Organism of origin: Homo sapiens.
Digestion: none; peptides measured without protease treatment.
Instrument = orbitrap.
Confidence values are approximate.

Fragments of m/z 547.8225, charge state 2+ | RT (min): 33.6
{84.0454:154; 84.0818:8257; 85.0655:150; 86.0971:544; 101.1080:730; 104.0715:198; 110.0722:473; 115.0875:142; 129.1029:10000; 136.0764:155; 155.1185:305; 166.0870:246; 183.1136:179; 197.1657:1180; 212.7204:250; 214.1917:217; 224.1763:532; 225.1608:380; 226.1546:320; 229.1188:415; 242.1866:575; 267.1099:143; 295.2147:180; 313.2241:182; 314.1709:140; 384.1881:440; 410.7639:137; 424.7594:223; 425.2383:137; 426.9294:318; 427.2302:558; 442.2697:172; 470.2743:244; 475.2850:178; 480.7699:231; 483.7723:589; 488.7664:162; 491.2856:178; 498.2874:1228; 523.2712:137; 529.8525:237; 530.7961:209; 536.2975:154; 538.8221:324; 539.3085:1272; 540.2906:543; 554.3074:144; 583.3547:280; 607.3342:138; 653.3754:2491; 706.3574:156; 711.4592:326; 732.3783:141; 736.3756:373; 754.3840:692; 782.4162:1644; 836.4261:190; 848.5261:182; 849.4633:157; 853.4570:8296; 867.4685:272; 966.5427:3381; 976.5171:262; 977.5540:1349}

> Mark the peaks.
384.1881 -> y3+, 540.2906 -> y4+, 653.3754 -> y5+, 782.4162 -> y6+, 853.4570 -> y7+, 427.2302 -> y7++, 966.5427 -> y8+, 483.7723 -> y8++, 242.1866 -> b2+, 313.2241 -> b3+, 442.2697 -> b4+, 711.4592 -> b6+, 424.7594 -> b7++, 977.5540 -> b8+, 229.1188 -> y2-H2O+, 836.4261 -> y7-NH3+, 224.1763 -> b2-H2O+, 225.1608 -> b2-NH3+, 295.2147 -> b3-H2O+, 425.2383 -> b4-NH3+, 480.7699 -> b8-NH3++, 101.1080 -> a1+, 214.1917 -> a2+, 539.3085 -> precursor-NH3++, 267.1099 -> internal HE, 314.1709 -> internal LAE, 470.2743 -> internal AEIR, 536.2975 -> internal EIRH, 84.0454 -> E-H2O immonium, 84.0818 -> K-NH3 immonium, 86.0971 -> L/I immonium, 110.0722 -> H immonium

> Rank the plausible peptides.
KLAEIRHEV, confident

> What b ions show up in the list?
b2, b3, b4, b6, b7 and b8.